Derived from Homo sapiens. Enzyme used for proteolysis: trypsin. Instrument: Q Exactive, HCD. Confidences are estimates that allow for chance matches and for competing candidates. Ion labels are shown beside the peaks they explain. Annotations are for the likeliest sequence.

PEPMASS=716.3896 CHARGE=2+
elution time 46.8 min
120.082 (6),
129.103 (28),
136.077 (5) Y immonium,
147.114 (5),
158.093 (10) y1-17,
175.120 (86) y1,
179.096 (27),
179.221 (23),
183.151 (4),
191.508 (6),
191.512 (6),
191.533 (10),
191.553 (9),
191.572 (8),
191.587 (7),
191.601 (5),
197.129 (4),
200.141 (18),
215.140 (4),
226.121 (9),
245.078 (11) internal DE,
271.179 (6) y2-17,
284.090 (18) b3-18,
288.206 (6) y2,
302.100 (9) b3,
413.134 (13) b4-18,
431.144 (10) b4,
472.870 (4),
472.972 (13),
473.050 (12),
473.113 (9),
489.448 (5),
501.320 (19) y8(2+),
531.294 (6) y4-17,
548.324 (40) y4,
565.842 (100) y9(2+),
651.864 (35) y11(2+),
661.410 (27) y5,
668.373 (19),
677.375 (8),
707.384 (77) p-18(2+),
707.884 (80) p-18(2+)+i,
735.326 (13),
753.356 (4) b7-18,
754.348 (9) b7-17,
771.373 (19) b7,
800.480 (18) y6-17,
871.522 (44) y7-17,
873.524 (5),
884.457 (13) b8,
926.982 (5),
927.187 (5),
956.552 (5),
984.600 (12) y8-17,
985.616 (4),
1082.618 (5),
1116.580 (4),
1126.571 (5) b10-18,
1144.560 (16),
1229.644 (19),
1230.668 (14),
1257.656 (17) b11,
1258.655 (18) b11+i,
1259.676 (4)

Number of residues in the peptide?
Number of residues: 12.

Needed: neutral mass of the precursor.
Result 1430.765 Da; calc: (m/z − 1.00728) × 2.

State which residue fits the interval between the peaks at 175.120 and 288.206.
For a gap of 113.086, the match is leucine or isoleucine (L/I), with residue mass 113.084.

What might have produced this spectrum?
* EGDELARLPYLR (99%)

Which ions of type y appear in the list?
y1, y2, y4, y5, y8, y9 and y11.

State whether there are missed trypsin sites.
1 found, after R7.